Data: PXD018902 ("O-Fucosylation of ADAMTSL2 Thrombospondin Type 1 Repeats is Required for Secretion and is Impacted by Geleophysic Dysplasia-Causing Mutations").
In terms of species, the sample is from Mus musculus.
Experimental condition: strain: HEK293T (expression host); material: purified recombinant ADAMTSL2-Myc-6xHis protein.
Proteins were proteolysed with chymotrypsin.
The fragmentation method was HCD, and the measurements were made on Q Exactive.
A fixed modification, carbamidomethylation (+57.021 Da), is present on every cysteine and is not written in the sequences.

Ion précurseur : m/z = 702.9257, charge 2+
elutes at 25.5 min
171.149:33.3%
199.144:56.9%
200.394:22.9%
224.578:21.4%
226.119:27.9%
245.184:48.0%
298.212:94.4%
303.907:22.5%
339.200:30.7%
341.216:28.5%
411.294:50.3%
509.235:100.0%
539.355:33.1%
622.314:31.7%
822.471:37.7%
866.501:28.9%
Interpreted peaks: a2 at 171.149; b2 at 199.144; int(QP) at 226.119; y2 at 245.184; b3 at 298.212; int(LQP) at 339.200; int(VLQ) at 341.216; b4 at 411.294; int(PDAPQ) at 509.235; b5 at 539.355; int(PDAPQI) at 622.314; b8 at 822.471; y8 at 866.501
Peptide call: VVVLQPDAPQILL
Reliability: firm
Alternatives: none in contention
Formula: C66H113N15O18
Calculated monoisotopic mass: 1403.8388 Da
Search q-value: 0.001
Protein match: Calsyntenin-3 (Clstn3, Q99JH7)
Protein's organism: Mus musculus
Order taken from the database: P6-A8, P9-I11